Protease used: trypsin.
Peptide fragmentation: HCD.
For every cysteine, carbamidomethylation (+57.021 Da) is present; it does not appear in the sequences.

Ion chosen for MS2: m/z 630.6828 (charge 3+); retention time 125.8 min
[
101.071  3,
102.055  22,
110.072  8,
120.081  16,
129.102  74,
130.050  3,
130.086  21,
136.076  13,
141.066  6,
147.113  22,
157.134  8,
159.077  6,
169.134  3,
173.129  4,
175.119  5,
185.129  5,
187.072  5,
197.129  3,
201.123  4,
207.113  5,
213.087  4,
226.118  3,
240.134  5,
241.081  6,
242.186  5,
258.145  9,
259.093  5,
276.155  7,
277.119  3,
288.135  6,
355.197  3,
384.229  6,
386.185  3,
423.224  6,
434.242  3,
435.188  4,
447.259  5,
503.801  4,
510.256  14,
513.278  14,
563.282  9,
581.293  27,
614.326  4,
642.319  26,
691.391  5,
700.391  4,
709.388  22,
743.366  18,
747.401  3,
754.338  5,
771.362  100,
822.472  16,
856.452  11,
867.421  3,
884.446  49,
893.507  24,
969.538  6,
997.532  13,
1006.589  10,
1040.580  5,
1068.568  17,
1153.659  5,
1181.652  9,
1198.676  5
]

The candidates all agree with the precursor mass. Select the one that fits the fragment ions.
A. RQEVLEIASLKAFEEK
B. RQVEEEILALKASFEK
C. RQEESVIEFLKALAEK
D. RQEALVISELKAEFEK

Chosen: B (RQVEEEILALKASFEK).

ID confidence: confident
Marked peaks: 101.071 (imm(Q)) | 102.055 (imm(E)) | 120.081 (imm(F)) | 129.102 (y1-H2O) | 130.086 (y1-NH3) | 141.066 (AS-H2O internal) | 147.113 (y1) | 157.134 (LA-CO internal) | 159.077 (AS internal) | 185.129 (LA internal) | 241.081 (EE-H2O internal) | 242.186 (LK internal) | 258.145 (y2-H2O) | 259.093 (EE internal) | 276.155 (y2) | 277.119 (FE internal) | 355.197 (y6++) | 386.185 (b6++) | 423.224 (y3) | 434.242 (KASF internal) | 435.188 (ASFE internal) | 447.259 (y8++) | 503.801 (y9++) | 510.256 (y4) | 513.278 (b4) | 563.282 (y5-H2O) | 581.293 (y5) | 614.326 (a5) | 642.319 (b5) | 709.388 (y6) | 743.366 (a6) | 754.338 (b6-NH3) | 771.362 (b6) | 822.472 (y7) | 856.452 (a7) | 867.421 (b7-NH3) | 884.446 (b7) | 893.507 (y8) | 969.538 (a8) | 997.532 (b8) | 1006.589 (y9) | 1040.580 (a9) | 1068.568 (b9) | 1153.659 (a10) | 1181.652 (b10)